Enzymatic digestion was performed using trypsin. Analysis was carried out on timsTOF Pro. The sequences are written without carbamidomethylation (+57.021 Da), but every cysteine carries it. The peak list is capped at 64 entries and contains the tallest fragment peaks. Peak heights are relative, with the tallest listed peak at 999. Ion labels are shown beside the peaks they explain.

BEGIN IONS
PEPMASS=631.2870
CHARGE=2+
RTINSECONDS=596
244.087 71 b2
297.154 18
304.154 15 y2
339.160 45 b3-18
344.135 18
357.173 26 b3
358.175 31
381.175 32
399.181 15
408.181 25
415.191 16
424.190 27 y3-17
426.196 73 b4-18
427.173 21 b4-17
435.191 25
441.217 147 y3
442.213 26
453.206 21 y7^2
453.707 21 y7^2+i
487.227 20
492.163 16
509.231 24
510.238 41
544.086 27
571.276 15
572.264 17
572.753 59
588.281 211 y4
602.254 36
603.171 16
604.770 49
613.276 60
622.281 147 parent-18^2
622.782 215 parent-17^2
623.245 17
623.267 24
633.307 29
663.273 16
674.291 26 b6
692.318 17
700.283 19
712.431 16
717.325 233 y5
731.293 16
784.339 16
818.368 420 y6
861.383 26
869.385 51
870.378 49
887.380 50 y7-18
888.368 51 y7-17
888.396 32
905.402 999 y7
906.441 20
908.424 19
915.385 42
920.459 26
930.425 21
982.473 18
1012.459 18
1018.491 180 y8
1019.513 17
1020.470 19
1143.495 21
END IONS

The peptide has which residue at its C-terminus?
Arginine, written R.

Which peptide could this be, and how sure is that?
ENISTEFHER - 99%

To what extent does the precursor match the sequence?
A theoretical m/z of 631.2940 puts the error at -11.1 ppm.